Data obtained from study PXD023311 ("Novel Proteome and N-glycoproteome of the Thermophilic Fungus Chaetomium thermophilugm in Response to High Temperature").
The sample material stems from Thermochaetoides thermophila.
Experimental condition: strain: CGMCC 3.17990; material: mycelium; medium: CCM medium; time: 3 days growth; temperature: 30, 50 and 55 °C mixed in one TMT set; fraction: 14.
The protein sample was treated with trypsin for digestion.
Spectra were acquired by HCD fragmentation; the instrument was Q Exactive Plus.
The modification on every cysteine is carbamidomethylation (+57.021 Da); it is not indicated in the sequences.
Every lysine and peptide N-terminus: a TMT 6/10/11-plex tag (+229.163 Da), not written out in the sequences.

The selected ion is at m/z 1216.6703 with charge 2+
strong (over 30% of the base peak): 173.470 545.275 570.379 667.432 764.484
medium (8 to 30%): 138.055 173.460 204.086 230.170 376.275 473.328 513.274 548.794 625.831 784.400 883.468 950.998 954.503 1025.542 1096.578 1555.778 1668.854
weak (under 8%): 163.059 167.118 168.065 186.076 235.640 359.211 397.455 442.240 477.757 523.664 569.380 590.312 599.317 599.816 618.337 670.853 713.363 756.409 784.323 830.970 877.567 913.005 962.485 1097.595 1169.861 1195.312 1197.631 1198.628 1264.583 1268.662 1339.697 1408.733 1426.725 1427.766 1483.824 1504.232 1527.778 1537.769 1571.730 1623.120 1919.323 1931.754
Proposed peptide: EADPAAVAAATAASELPPPPK
Reliability: 0.99
Precursor error: -4.3 ppm; Matched intensity: 66%; Bonds covered: 18 of 20; Protein match: Uncharacterized protein (CTHT_0060070, G0SEX8); Species: Chaetomium thermophilum; Residues the ladder does not order: A2-D3, P4-A5
Marked peaks: intact tag at 230.170, b1 at 359.211, y1 at 376.275, y2 at 473.328, b3 at 545.275, y3 at 570.379, y4 at 667.432, b5 at 713.363, a6 at 756.409, y5 at 764.484, b6 at 784.400, y6 at 877.567, b7 at 883.468, b8 at 954.503, b9 at 1025.542, b10 at 1096.578, b11 at 1197.631, b11 isotope at 1198.628, b12 at 1268.662, b13 at 1339.697, b14-18 at 1408.733, b14 at 1426.725, a15 at 1527.778, b15-18 at 1537.769, b15 at 1555.778, b16 at 1668.854